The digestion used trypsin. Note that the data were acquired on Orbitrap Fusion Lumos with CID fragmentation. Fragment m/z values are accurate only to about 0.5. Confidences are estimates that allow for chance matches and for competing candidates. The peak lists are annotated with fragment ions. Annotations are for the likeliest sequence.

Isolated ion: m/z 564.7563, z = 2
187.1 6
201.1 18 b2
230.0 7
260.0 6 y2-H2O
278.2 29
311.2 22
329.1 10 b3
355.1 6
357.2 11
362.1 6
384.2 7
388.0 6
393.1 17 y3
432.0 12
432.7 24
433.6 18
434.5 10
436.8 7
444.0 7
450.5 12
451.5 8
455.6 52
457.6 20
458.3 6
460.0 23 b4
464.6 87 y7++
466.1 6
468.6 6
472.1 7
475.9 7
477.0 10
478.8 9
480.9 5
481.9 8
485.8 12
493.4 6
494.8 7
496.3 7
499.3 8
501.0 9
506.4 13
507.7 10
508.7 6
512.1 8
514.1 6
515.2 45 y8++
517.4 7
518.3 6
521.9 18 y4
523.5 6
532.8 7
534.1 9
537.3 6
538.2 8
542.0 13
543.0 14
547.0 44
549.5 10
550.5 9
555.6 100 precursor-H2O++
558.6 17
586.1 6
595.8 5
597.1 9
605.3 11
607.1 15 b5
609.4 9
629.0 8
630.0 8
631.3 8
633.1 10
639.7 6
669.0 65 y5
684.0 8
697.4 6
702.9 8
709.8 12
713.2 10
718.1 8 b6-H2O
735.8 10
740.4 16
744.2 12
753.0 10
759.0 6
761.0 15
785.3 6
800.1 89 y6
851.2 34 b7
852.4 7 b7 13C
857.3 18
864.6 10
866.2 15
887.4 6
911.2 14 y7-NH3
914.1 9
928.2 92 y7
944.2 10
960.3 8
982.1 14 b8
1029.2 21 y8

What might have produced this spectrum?
1. VTQMFEDMK | 0.99